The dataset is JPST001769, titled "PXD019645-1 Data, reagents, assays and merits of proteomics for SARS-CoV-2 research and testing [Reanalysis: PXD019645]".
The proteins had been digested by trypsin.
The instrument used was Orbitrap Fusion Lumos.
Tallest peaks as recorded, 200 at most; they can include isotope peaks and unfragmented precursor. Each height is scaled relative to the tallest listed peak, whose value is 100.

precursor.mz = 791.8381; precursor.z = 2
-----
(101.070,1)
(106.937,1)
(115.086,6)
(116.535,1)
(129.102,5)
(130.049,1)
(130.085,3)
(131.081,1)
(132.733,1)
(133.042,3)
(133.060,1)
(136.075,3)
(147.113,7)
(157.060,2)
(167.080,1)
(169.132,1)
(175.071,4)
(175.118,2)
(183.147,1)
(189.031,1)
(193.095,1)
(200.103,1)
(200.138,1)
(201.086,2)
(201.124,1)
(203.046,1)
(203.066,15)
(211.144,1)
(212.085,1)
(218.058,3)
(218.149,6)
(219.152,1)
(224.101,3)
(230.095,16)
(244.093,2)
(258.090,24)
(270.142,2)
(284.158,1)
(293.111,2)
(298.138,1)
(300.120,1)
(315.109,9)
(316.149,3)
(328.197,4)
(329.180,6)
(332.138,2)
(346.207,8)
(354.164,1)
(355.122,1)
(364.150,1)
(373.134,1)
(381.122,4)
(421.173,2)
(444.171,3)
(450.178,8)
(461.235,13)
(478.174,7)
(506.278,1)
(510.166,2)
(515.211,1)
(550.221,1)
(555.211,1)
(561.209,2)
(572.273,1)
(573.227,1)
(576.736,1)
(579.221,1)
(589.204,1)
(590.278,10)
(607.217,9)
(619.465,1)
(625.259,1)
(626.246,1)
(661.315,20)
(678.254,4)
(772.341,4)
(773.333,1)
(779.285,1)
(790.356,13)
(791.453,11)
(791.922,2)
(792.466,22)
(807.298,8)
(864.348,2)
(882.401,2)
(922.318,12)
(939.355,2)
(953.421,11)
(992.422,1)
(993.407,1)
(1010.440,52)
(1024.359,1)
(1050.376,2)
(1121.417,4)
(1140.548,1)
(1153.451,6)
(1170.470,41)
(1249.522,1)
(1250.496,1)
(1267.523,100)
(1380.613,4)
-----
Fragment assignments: 1267.523 is y_11, 1010.440 is y_9, 1170.470 is y_10, 258.090 is internal PC(cam), 661.315 is y_6, 230.095 is internal PC(cam)-CO, 203.066 is b_2, 461.235 is y_4, 953.421 is y_8, 590.278 is y_5, 607.217 is internal PC(cam)GYE, 315.109 is internal PC(cam)G, 346.207 is y_3, 478.174 is internal PC(cam)GY, 147.113 is y_1, 218.149 is y_2, 1153.451 is y_10-NH3, 329.180 is y_3-NH3, 129.102 is y_1-H2O, 328.197 is y_3-H2O, 678.254 is internal PC(cam)GYEA, 772.341 is y_7-H2O, 381.122 is internal C(cam)GY, 175.071 is a_2, 1380.613 is y_12, 218.058 is internal C(cam)G, 136.075 is immonium Y, 316.149 is b_3, 444.171 is internal AEDQ, 130.085 is y_1-NH3, 133.042 is immonium C(cam), 293.111 is internal YE, 510.166 is internal C(cam)GYE, 421.173 is internal GYEA, 201.086 is internal EA, 244.093 is internal DQ, 573.227 is b_5, 355.122 is internal EDQ-H2O, 1250.496 is y_11-NH3, 200.138 is y_2-H2O, 576.736 is y_10-H2O^2, 992.422 is y_9-H2O, 572.273 is y_5-H2O, 773.333 is y_7-NH3, 200.103 is internal QA, 1249.522 is y_11-H2O, 625.259 is y_11-H2O^2, 364.150 is internal YEA, 298.138 is b_3-H2O, 211.144 is internal LP, 201.124 is y_2-NH3, 373.134 is internal EDQ, 219.152 is y_2 iso1, 101.070 is immonium Q
Peptide candidates:
  SDLPC(cam)GYEAEDQAK | 0.99
Chemical formula: C65H99N17O27S
Calculated monoisotopic mass: 1581.6617 Da
Error: -0.0 ppm
Backbone bonds with an ion: 11 of 13
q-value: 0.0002
Observed mass: 1581.662 Da